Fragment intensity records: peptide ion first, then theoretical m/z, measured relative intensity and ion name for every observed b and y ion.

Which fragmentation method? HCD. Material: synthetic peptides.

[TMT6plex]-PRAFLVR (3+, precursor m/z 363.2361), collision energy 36
(175.119, 1000) = y1
(242.166, 230) = b2++
(267.674, 20) = y4++
(274.187, 310) = y2
(277.684, 100) = b3++
(351.218, 300) = b4++
(381.243, 20) = y6++
(387.271, 450) = y3
(407.760, 190) = b5++
(534.340, 310) = y4
(554.361, 40) = b3
(605.377, 310) = y5
(701.430, 100) = b4
(814.514, 60) = b5

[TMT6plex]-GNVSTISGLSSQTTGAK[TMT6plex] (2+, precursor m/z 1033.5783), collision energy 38
(287.192, 320) = b1
(376.276, 680) = y1
(401.235, 1000) = b2
(447.313, 240) = y2
(500.303, 560) = b3
(504.334, 480) = y3
(587.335, 710) = b4
(605.382, 380) = y4
(688.383, 840) = b5
(706.430, 290) = y5
(801.467, 340) = b6
(834.488, 90) = y6
(888.499, 250) = b7
(921.520, 150) = y7
(945.520, 340) = b8
(1008.552, 210) = y8
(1058.604, 180) = b9
(1121.636, 50) = y9
(1145.636, 100) = b10
(1178.658, 130) = y10
(1232.668, 50) = b11
(1265.690, 180) = y11
(1360.727, 60) = b12
(1378.774, 50) = y12
(1461.775, 30) = b13
(1479.822, 20) = y13
(1566.854, 40) = y14
(1619.844, 20) = b15

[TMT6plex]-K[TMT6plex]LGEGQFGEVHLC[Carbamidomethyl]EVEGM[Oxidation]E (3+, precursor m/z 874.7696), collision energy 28
(148.060, 141) = y1
(294.218, 59) = b1++
(295.096, 353) = y2
(350.760, 47) = b2++
(352.117, 329) = y3
(379.270, 47) = b3++
(443.792, 200) = b4++
(472.302, 71) = b5++
(481.160, 200) = y4
(536.332, 329) = b6++
(580.228, 141) = y5
(609.866, 235) = b7++
(638.377, 141) = b8++
(700.512, 24) = b2
(702.898, 906) = b9++
(709.271, 47) = y6
(752.432, 1000) = b10++
(820.962, 871) = b11++
(877.504, 447) = b12++
(886.576, 47) = b4
(957.519, 129) = b13++
(982.386, 47) = y8
(1022.040, 282) = b14++
(1071.575, 223) = b15++
(1119.445, 59) = y9
(1136.096, 165) = b16++
(1164.607, 94) = b17++
(1218.513, 24) = y10
(1404.789, 24) = b9
(1503.857, 35) = b10

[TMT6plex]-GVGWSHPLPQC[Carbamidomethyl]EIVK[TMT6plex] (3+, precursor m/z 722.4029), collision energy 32
(287.192, 10) = b1
(376.276, 360) = y1
(386.260, 40) = b2
(427.230, 860) = b6++
(439.254, 10) = y5++
(443.282, 50) = b3
(475.344, 380) = y2
(475.756, 240) = b7++
(503.284, 30) = y6++
(532.298, 590) = b8++
(551.810, 830) = y7++
(580.824, 10) = b9++
(588.428, 240) = y3
(608.352, 40) = y8++
(629.361, 150) = b4
(644.854, 70) = b10++
(656.878, 110) = y9++
(716.393, 630) = b5
(717.471, 90) = y4
(724.869, 30) = b11++
(789.390, 90) = b12++
(845.932, 40) = b13++
(853.452, 630) = b6
(877.501, 400) = y5
(890.474, 10) = y13++
(895.466, 20) = b14++
(950.505, 50) = b7
(1005.560, 190) = y6
(1063.589, 280) = b8
(1102.613, 1000) = y7
(1215.697, 50) = y8
(1312.750, 70) = y9

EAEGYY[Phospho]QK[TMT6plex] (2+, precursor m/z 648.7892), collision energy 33
(201.087, 220) = b2
(330.130, 50) = b3
(376.276, 1000) = y1
(455.717, 320) = y4++
(484.228, 260) = y5++
(504.334, 890) = y2
(548.749, 70) = y6++
(747.364, 970) = y3
(910.427, 160) = y4
(967.449, 350) = y5

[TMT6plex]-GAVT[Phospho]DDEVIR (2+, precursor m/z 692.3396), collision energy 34
(175.119, 860) = y1
(287.192, 150) = b1
(288.203, 130) = y2
(358.229, 250) = b2
(387.271, 340) = y3
(457.297, 270) = b3
(516.314, 1000) = y4
(631.341, 740) = y5
(746.368, 240) = y6
(753.338, 90) = b5
(868.365, 60) = b6
(997.408, 70) = b7
(1096.476, 60) = b8

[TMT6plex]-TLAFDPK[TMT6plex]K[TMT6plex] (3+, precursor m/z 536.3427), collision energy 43
(331.218, 250) = b1
(367.270, 10) = y2++
(376.276, 270) = y1
(415.797, 1000) = y3++
(444.302, 190) = b2
(515.339, 190) = b3
(546.845, 10) = y5++
(582.363, 20) = y6++
(638.905, 20) = y7++
(662.407, 60) = b4
(777.434, 300) = b5
(830.586, 60) = y3

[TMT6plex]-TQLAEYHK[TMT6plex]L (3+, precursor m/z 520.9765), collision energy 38
(313.713, 380) = y3++
(331.218, 130) = b1
(395.245, 90) = y4++
(459.276, 710) = b2
(489.360, 1000) = y2
(536.785, 40) = b7++
(572.361, 570) = b3
(626.419, 370) = y3
(643.398, 470) = b4
(772.440, 710) = b5
(789.482, 110) = y4
(918.525, 60) = y5
(935.504, 190) = b6
(989.562, 30) = y6

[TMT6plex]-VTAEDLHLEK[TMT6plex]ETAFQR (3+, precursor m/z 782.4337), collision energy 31
(175.119, 385) = y1
(329.239, 269) = b1
(430.286, 77) = b2
(450.246, 38) = y3
(498.272, 192) = b7++
(501.323, 38) = b3
(554.819, 231) = y7++
(619.335, 115) = b9++
(622.331, 154) = y5
(630.366, 115) = b4
(675.883, 154) = y9++
(744.412, 269) = y10++
(745.393, 923) = b5
(797.964, 77) = b10++
(800.954, 1000) = y11++
(858.477, 423) = b6
(862.485, 192) = b11++
(922.989, 77) = y13++
(948.528, 154) = b13++
(958.507, 115) = y14++
(995.536, 115) = b7
(1009.031, 423) = y15++
(1022.062, 115) = b14++
(1086.091, 346) = b15++
(1108.631, 115) = y7
(1237.674, 192) = y8
(1350.758, 115) = y9

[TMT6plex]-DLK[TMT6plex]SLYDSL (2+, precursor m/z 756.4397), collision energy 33
(219.134, 20) = y2
(345.197, 90) = b1
(451.789, 50) = b4++
(458.281, 20) = b2
(508.331, 150) = b5++
(589.863, 170) = b6++
(647.376, 1000) = b7++
(690.892, 160) = b8++
(815.539, 10) = b3
(1054.598, 10) = y7
(1167.682, 30) = y8

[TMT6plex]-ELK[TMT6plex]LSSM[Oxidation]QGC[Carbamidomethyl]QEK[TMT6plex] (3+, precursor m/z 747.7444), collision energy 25
(359.213, 270) = b1
(376.276, 760) = y1
(415.281, 270) = b3++
(471.823, 460) = b4++
(489.747, 150) = y6++
(505.318, 290) = y2
(515.339, 510) = b5++
(558.855, 190) = b6++
(632.373, 470) = b7++
(633.377, 440) = y3
(696.402, 1000) = b8++
(724.913, 440) = b9++
(793.408, 240) = y4
(804.928, 410) = b10++
(850.429, 660) = y5
(868.957, 350) = b11++
(885.468, 130) = y11++
(933.479, 880) = b12++
(942.010, 420) = y12++
(978.488, 290) = y6
(1212.555, 150) = y8

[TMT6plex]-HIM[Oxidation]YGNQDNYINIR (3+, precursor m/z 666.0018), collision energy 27
(175.119, 260) = y1
(240.660, 190) = b2++
(288.203, 140) = y2
(314.178, 1000) = b3++
(367.229, 570) = b1
(395.710, 320) = b4++
(402.246, 740) = y3
(424.220, 500) = b5++
(480.313, 550) = b2
(481.242, 660) = b6++
(515.330, 840) = y4
(518.265, 50) = y8++
(545.271, 410) = b7++
(602.785, 290) = b8++
(603.797, 60) = y10++
(627.349, 540) = b3
(659.806, 240) = b9++
(678.393, 530) = y5
(741.338, 200) = b10++
(790.412, 190) = b4
(792.436, 670) = y6
(847.433, 190) = b5
(907.463, 710) = y7
(961.476, 180) = b6
(1035.522, 200) = y8
(1149.565, 140) = y9
(1206.586, 70) = y10